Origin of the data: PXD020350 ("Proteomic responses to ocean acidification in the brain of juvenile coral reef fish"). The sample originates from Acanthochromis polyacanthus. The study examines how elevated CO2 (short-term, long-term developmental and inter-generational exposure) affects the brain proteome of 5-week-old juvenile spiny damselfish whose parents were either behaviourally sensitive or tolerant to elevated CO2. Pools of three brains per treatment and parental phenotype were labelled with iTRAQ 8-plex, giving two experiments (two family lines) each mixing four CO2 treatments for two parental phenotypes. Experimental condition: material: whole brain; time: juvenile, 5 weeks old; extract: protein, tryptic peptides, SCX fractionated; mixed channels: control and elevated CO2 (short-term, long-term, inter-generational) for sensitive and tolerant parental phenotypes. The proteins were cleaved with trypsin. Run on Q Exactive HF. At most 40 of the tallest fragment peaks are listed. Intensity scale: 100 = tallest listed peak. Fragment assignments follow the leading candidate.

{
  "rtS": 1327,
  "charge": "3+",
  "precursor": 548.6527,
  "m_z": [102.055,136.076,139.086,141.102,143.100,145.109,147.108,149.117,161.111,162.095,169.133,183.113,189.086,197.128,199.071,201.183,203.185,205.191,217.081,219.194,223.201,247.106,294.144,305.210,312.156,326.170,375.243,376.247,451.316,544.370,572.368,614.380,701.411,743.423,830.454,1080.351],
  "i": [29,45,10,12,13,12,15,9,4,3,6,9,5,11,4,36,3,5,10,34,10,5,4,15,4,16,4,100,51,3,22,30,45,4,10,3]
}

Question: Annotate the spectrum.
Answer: {"y_1 +K[iTRAQ8plex]": 451.316, "y_2 +Y": 614.380, "y_3 +E": 743.423, "y_4 +S": 830.454, "b_1 +[iTRAQ8plex]-A": 376.247, "b_3 +PV": 572.368, "b_4 +E": 701.411, "a_3": 544.370, "int. PV-CO": 169.133, "int. SE-CO": 189.086, "int. PV": 197.128, "int. SE-H2O": 199.071, "int. SE": 217.081, "int. PVE": 326.170, "imm(E)": 102.055, "imm(Y)": 136.076, "cleaved tag": 305.210}

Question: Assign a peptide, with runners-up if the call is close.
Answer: [iTRAQ8plex]-APVEISEYK[iTRAQ8plex]
Confidence: confident
Close rivals: none in contention

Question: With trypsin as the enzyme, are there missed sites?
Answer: No site was missed.